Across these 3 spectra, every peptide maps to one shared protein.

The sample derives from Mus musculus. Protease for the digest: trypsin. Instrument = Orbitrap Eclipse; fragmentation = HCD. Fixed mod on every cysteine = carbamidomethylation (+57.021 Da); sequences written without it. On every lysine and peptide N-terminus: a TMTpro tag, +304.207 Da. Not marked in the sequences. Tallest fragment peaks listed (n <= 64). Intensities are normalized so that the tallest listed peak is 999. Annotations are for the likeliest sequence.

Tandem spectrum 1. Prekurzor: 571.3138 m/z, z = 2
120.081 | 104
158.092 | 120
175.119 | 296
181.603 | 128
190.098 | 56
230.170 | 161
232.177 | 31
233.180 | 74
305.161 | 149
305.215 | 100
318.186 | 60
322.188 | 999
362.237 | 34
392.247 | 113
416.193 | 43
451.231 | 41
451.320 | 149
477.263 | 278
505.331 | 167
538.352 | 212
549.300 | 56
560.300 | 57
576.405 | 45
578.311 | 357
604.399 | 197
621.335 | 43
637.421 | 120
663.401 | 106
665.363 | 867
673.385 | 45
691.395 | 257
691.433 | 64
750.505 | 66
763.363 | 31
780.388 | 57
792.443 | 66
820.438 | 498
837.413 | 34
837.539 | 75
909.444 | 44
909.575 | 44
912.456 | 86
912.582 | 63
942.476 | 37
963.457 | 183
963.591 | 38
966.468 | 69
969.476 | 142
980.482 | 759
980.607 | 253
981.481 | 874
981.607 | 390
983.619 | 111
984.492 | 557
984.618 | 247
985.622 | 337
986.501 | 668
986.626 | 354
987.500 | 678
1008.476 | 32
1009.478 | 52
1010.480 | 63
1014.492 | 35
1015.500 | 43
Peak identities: 175.119: y1 +R, 322.188: y2 +F, 451.231: y3 +E, 665.363: y5 +TI, 780.388: y6 +D, 362.237: b1 +G, 477.263: b2 +D, 578.311: b3 +T, 691.395: b4 +I, 820.438: b5 +E, 158.092: y1-NH3, 305.161: y2-NH3, 763.363: y6-NH3, 560.300: b3-H2O, 673.385: b4-H2O, 663.401: a4, 792.443: a5, 120.081: immonium F, 305.215: cleaved tag
Likeliest peptide: GDTIEFR
Est. probability: 99%
Other contenders: none close

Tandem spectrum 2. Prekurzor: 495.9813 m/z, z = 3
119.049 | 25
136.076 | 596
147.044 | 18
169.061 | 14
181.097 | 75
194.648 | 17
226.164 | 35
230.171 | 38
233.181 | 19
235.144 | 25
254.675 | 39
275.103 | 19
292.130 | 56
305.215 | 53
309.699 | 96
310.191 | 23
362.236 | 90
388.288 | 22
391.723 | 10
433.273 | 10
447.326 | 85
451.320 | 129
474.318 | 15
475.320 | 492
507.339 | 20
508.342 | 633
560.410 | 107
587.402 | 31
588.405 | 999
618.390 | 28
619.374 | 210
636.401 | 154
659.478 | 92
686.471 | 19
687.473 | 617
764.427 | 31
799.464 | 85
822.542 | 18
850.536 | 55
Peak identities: 451.320: y1 +K, 226.164: y1++, 508.342: y2 +G, 254.675: y2++, 636.401: y3 +Q, 799.464: y4 +Y, 362.236: b1 +G, 475.320: b2 +L, 588.405: b3 +L, 687.473: b4 +V, 850.536: b5 +Y, 618.390: y3-H2O, 619.374: y3-NH3, 310.191: y3-NH3++, 391.723: y4-NH3++, 447.326: a2, 560.410: a3, 659.478: a4, 822.542: a5, 292.130: int(YQ), 136.076: immonium Y, 305.215: cleaved tag
Likeliest peptide: GLLVYQGK
Est. probability: 99%
Other contenders: none close

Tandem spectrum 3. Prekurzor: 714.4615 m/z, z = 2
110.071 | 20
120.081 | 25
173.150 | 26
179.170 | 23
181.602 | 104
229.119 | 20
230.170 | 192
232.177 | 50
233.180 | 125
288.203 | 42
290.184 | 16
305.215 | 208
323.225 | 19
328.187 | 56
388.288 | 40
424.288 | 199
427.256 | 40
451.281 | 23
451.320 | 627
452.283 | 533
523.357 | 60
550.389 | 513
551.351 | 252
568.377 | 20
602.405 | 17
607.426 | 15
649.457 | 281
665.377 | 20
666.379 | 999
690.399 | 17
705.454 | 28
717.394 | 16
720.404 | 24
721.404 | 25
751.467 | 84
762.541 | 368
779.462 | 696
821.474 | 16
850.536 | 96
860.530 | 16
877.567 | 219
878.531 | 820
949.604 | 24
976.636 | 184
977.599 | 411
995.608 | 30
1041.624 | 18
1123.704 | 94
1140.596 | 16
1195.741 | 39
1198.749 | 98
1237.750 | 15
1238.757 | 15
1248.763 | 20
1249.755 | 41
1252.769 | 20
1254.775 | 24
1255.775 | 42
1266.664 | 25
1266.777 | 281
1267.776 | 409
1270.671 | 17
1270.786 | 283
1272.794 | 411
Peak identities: 451.320: y1 +K, 550.389: y2 +V, 649.457: y3 +V, 762.541: y4 +L, 877.567: y5 +D, 976.636: y6 +V, 452.283: b1 +F, 551.351: b2 +V, 666.379: b3 +D, 779.462: b4 +L, 878.531: b5 +V, 977.599: b6 +V, 424.288: a1, 523.357: a2, 751.467: a4, 850.536: a5, 949.604: a6, 705.454: precursor-H2O++, 229.119: int(DL), 328.187: int(VDL), 427.256: int(VDLV), 120.081: immonium F, 305.215: cleaved tag
Likeliest peptide: FVDLVVK
Est. probability: 99%
Other contenders: none close

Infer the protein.
NADH-cytochrome b5 reductase 3 (Cyb5r3, Q9DCN2).

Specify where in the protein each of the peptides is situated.
FVDLVVK (105-111), GDTIEFR (137-143), GLLVYQGK (147-154).

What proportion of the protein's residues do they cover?
Coverage = 22/301 residues = 7%.